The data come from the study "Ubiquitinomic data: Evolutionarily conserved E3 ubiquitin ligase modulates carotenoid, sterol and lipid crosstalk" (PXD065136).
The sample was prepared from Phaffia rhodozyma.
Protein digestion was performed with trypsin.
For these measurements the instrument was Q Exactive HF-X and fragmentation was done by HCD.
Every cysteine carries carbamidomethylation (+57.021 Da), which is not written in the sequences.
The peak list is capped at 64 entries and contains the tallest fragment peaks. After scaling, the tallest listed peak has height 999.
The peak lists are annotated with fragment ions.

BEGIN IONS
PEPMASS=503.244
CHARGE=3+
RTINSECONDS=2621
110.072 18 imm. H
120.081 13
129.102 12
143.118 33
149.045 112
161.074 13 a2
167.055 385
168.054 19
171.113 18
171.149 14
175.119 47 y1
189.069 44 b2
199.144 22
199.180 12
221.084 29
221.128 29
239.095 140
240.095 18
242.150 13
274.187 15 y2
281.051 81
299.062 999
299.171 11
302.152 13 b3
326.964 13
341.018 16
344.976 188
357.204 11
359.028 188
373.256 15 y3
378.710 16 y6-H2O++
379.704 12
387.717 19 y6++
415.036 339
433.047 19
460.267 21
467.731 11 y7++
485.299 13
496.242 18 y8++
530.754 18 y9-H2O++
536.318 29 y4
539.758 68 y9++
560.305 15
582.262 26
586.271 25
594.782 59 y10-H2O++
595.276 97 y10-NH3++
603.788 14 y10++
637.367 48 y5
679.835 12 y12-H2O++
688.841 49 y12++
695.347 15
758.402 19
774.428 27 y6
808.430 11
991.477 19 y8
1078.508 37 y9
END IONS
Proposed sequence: MGLQSGCHTYVVR
Reliability: 99%
Competing matches: none in contention
Modifications: only the fixed ones; Elemental formula: C63H102N20O19S2; Backbone bonds with an ion: 12 of 12; From protein: ATP-dependent 6-phosphofructokinase (A0A0F7SET5); Location: 43-55; Observed mass: 1506.710 Da; Residues the ladder does not order: none